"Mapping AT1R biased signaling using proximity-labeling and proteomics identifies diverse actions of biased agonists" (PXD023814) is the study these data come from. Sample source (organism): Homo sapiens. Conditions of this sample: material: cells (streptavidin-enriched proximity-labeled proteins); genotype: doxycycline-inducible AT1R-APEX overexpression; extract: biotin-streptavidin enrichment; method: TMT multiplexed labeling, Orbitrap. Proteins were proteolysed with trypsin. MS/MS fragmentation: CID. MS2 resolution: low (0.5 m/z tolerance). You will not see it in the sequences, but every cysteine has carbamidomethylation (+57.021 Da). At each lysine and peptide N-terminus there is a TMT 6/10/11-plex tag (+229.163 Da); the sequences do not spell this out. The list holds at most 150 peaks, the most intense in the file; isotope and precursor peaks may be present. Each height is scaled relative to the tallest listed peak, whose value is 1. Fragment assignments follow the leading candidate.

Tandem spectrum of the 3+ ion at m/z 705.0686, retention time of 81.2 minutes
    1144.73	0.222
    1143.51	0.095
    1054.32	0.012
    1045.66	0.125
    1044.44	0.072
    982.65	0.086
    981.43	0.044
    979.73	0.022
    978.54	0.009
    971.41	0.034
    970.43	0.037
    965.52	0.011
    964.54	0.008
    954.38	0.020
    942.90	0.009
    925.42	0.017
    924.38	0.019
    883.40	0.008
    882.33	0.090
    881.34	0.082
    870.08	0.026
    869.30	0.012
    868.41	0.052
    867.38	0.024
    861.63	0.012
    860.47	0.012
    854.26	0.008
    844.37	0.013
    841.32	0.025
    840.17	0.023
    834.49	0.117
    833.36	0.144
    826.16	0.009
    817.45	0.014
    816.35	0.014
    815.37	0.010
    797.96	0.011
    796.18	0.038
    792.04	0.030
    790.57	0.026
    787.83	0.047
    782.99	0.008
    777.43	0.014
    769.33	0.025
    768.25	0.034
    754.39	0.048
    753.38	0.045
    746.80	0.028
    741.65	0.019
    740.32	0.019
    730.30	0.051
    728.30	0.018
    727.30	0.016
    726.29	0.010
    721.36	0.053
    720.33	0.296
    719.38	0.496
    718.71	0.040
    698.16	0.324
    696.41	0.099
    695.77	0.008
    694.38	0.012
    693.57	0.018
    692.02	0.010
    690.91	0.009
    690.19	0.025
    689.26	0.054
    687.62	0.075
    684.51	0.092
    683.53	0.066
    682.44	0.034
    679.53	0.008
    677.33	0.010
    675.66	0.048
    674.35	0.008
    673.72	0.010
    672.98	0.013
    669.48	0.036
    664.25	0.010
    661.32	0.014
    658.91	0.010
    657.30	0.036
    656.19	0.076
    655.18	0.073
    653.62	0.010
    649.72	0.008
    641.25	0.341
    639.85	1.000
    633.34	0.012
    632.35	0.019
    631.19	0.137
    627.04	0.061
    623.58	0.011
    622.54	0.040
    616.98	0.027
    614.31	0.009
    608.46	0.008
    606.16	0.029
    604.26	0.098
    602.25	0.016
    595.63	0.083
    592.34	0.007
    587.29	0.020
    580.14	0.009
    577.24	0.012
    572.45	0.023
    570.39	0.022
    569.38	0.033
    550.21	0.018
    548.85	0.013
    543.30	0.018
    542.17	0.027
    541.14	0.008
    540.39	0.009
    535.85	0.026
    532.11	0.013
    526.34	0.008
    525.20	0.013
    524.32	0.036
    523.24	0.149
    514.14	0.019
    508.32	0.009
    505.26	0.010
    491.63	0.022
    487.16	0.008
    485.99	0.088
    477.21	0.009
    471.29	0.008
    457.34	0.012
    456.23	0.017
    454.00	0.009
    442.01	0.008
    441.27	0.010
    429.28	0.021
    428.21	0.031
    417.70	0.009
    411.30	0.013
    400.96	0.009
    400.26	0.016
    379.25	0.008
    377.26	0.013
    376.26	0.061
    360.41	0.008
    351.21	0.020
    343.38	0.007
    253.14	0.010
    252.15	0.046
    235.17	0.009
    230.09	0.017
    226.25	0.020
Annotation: [(376.26, "y1 +K"), (523.24, "y2 +F"), (719.38, "y4 +PV"), (833.36, "y5 +N"), (970.43, "y6 +H"), (485.99, "y6++"), (655.18, "b3 +YFD"), (768.25, "b4 +L"), (881.34, "b5 +I"), (1044.44, "b6 +Y"), (1143.51, "b7 +V"), (641.25, "b8++ +H"), (698.16, "b9++ +N"), (604.26, "y3-H2O"), (377.26, "y1 isotope"), (524.32, "y2 isotope"), (720.33, "y4 isotope")]
Assignment: YFDLIYVHNPVFK
Certainty: very high
Modifications: only the fixed ones
Molecular formula: C99[13C]8H155N19[15N]2O23
Calculated monoisotopic mass: 2112.1814 Da
Backbone bonds with an ion: 9 of 12
From protein: Hepatocyte growth factor receptor (MET, P08581)
Location: 830-842
Neutral mass: 2112.184 Da
Residues the ladder does not order: Y1-D3, P10-V11